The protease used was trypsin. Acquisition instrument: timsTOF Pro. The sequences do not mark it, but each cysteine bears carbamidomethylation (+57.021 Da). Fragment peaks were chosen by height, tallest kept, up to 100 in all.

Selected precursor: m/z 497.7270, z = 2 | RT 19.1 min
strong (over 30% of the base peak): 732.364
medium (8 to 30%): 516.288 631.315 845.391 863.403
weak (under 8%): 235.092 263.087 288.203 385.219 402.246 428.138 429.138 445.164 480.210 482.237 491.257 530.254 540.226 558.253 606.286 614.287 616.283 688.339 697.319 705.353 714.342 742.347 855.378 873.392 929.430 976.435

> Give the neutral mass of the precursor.
With 1.00728 as the proton mass, (m/z − 1.00728) × 2 = 993.439 Da.

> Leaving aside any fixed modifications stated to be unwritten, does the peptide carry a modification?
Modifications to report: none.

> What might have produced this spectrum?
MMTDNNIR
Est. probability: 99%

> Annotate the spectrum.
732.364	y6
863.403	y7
516.288	y4
631.315	y5
845.391	y7-18
235.092	a2
402.246	y3
288.203	y2
263.087	b2
385.219	y3-17
614.287	y5-17

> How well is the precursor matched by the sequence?
The error is +2.3 ppm relative to the theoretical m/z of 497.7259.